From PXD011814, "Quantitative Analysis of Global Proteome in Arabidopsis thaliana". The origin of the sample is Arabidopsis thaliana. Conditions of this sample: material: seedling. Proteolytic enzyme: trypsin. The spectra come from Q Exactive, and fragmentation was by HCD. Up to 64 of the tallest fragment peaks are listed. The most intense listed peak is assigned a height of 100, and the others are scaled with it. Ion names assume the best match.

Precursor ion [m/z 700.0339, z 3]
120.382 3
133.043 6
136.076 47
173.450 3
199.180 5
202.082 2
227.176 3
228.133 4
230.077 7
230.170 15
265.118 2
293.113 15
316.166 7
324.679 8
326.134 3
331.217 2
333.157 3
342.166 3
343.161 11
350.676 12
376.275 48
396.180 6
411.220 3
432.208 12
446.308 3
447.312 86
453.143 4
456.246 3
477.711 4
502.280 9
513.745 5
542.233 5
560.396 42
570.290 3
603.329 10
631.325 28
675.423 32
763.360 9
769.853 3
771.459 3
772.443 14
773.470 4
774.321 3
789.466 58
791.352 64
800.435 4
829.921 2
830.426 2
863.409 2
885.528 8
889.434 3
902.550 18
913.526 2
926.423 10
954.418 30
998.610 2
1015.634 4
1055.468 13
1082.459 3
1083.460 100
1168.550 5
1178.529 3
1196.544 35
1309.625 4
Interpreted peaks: 133.043 immonium C(cam) | 136.076 immonium Y | 199.180 int(LL-CO) | 202.082 int(ND-CO) | 227.176 int(LL) | 228.133 int(LN) | 230.077 int(ND) | 230.170 whole tag | 265.118 int(YE-CO) | 293.113 int(YE) | 331.217 b1 | 343.161 int(LND) | 376.275 y1 | 447.312 y2 | 453.143 int(EC[+57.0215]Y) | 456.246 int(LLND) | 502.280 b3 | 560.396 y3 | 603.329 a4 | 631.325 b4 | 675.423 y4 | 763.360 a5 | 771.459 y5-H2O | 772.443 y5-NH3 | 774.321 b5-NH3 | 789.466 y5 | 791.352 b5 | 885.528 y6-NH3 | 902.550 y6 | 926.423 a6 | 954.418 b6 | 998.610 y7-NH3 | 1015.634 y7 | 1055.468 a7 | 1083.460 b7 | 1168.550 a8 | 1178.529 b8-H2O | 1196.544 b8 | 1309.625 b9
Candidates:
1) [+229.1629]-TGNEC[+57.0215]YELLNDLAK[+229.1629], very high
Elemental formula: C85[13C]8H150N20[15N]2O30S
Precursor mass error: -0.9 ppm